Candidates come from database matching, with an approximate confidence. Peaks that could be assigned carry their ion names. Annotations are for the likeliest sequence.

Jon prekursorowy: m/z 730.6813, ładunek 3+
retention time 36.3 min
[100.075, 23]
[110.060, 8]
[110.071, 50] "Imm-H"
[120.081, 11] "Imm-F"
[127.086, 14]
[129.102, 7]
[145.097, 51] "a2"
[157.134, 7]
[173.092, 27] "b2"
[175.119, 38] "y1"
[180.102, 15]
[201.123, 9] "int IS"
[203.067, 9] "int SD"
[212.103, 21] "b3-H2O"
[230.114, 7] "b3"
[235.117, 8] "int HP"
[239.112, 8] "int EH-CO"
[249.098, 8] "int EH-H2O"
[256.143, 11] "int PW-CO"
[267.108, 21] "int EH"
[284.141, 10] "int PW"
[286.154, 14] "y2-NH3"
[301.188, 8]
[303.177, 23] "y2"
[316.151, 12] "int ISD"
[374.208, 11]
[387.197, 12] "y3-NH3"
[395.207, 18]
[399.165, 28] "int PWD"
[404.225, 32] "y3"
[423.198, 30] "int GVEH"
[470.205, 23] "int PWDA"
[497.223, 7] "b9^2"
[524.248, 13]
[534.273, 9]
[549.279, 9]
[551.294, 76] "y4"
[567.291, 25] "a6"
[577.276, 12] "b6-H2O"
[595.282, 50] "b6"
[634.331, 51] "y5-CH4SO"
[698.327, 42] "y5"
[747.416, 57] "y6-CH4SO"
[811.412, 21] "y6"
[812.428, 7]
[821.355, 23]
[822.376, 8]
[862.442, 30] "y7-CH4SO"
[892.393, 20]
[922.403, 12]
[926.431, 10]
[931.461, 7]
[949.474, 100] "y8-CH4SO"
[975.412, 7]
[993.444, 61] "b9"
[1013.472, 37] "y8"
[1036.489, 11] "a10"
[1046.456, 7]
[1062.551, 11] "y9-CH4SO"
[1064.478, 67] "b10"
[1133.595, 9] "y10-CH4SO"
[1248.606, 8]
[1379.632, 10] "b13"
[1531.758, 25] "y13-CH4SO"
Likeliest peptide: ATGVEHPWDAISDLM[Oxidation]FTQR [0.99]
Mods: oxidation on M15
Molecular formula: C96H144N26O31S
Theoretical neutral mass: 2189.0212 Da
Intensity explained: 82%
Cleavages seen: 12 of 18
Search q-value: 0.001
Precursor neutral mass: 2189.022 Da
Residues the ladder does not order: A1-T2, V4-H6, P7-D9, S12-D13

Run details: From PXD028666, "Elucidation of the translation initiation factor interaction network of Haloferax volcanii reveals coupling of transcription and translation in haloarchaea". Sample: Haloferax volcanii. Nickel-chelating Sepharose affinity eluates dialyzed, trypsin digested, C18 desalted; nanoLC on 50 cm C18 column, Orbitrap Velos Pro, data-dependent CID or HCD MS/MS; Proteome Discoverer SEQUEST search. Recorded for this sample: material: cytoplasmic extract, nickel affinity eluate; extract: His6-tag co-affinity isolation, tryptic digest. The digest was prepared with trypsin. Instrument: LTQ Orbitrap Velos (fragmentation by HCD).